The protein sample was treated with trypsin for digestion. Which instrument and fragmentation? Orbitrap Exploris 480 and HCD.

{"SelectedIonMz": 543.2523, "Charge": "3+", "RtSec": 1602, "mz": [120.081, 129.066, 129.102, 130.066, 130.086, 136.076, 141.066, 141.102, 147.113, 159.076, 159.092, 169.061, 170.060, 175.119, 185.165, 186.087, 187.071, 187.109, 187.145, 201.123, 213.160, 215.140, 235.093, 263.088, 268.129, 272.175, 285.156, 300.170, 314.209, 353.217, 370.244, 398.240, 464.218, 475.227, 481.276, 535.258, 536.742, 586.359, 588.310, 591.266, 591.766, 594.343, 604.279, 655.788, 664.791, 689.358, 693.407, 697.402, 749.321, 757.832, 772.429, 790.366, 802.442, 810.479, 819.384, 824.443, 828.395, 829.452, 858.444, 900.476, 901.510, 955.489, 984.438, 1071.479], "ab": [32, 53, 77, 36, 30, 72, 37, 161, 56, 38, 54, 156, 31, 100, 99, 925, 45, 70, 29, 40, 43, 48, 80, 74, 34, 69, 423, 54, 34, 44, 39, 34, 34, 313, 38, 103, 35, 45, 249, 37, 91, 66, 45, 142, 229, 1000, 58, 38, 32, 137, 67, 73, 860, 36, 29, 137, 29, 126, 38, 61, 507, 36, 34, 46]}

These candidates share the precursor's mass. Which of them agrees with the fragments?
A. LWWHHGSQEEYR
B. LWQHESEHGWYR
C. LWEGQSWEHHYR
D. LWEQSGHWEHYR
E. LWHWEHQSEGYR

(D)
The b and y ions that match come to 4 for A, 4 for B, 5 for C, 9 for D and 4 for E.

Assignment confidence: confident
Assignments: 175.12 y1+, 604.28 y4+, 790.37 y5+, 464.22 y6++, 984.44 y7+, 1071.48 y8+, 664.79 y10++, 757.83 y11++, 300.17 b2+, 591.27 y9-H2O++, 591.77 y9-NH3++, 655.79 y10-H2O++, 749.32 y11-NH3++, 272.18 a2+, 136.08 immonium Y, 159.09 immonium W